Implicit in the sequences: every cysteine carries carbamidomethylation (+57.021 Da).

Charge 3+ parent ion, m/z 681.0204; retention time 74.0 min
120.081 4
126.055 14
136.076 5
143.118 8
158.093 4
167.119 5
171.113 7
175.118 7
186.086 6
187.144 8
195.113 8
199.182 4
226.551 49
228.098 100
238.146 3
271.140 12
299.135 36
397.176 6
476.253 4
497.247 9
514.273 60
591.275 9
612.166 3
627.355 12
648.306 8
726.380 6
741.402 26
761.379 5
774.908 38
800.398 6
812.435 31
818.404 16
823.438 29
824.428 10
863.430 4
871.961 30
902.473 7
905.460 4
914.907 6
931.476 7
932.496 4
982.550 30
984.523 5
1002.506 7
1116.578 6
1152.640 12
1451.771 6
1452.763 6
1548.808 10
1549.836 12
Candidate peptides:
1. [Acetyl]-ANAPPPPSDGIGIANLPNQR (99%)
Modified residues: acetylation on the N-terminus; Formula: C88H141N27O29; Calculated monoisotopic mass: 2040.0389 Da; Share of listed intensity explained: 70%; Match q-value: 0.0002
Annotated peaks: 143.118: internal-GI-CO | 158.093: y1-NH3+ | 167.119: internal-PP-CO | 171.113: internal-GI | 175.118: y1+ | 186.086: internal-NA | 195.113: internal-PP | 228.098: b2+ | 271.140: a3+ | 299.135: b3+ | 476.253: internal-PPPPS | 497.247: y4-NH3+ | 514.273: y4+ | 591.275: internal-PPPPSD | 627.355: y5+ | 726.380: y14++ | 741.402: y6+ | 774.908: y15++ | 812.435: y7+ | 823.438: y16++ | 871.961: y17++ | 982.550: y9+ | 1152.640: y11+ | 1548.808: y15+

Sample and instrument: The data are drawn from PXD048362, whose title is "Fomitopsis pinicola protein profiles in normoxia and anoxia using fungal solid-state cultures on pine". The material is from Fomitopsis pinicola. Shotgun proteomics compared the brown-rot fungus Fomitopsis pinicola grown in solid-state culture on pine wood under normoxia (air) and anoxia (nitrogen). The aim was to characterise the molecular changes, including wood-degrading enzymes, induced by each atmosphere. enzyme=trypsin. MS/MS acquired on Orbitrap Exploris 480.